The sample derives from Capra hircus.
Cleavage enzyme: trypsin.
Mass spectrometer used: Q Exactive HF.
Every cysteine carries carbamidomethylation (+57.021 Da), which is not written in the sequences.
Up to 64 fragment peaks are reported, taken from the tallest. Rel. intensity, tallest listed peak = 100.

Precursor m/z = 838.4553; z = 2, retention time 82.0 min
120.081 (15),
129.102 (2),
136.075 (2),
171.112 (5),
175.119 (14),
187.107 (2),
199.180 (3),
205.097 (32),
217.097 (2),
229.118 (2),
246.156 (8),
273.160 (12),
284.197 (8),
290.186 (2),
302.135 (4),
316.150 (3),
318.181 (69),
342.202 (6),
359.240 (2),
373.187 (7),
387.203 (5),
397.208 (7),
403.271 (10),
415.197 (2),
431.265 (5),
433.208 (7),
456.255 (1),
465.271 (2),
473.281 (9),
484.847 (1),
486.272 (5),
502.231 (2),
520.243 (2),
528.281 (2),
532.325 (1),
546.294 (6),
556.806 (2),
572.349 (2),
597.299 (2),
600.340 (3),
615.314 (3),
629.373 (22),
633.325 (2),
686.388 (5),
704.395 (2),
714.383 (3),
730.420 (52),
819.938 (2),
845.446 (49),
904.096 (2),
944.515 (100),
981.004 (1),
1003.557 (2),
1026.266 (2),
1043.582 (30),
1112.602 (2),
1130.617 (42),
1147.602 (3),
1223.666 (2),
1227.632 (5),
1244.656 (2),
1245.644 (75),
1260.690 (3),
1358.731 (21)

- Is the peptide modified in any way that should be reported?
  Reportable modification: yes; deamidation on N5.

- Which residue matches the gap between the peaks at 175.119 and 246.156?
  The residue mass of alanine (A) is 71.037, which matches the gap of 71.037.

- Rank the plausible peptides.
  1. FGLLN[Deamidated]SVVDTGVNLAR, probability 0.99

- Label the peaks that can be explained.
  175.119 [y(1)], 246.156 [y(2)], 359.240 [y(3)], 473.281 [y(4)], 572.349 [y(5)], 629.373 [y(6)], 730.420 [y(7)], 845.446 [y(8)], 944.515 [y(9)], 1043.582 [y(10)], 1130.617 [y(11)], 1245.644 [y(12)], 1358.731 [y(13)], 205.097 [b(2)], 318.181 [b(3)], 431.265 [b(4)], 546.294 [b(5)], 633.325 [b(6)], 456.255 [y(4)-NH3], 1112.602 [y(11)-H2O], 556.806 [y(11)-H2O²⁺], 1227.632 [y(12)-H2O], 528.281 [b(5)-H2O], 615.314 [b(6)-H2O], 714.383 [b(7)-H2O], 290.186 [a(3)], 403.271 [a(4)], 171.112 [GL internal], 187.107 [SV internal], 229.118 [LN[Deamidated] internal], 284.197 [GLL internal], 302.135 [N[Deamidated]SV internal], 316.150 [LN[Deamidated]S internal], 342.202 [LLN[Deamidated] internal], 120.081 [Imm-F]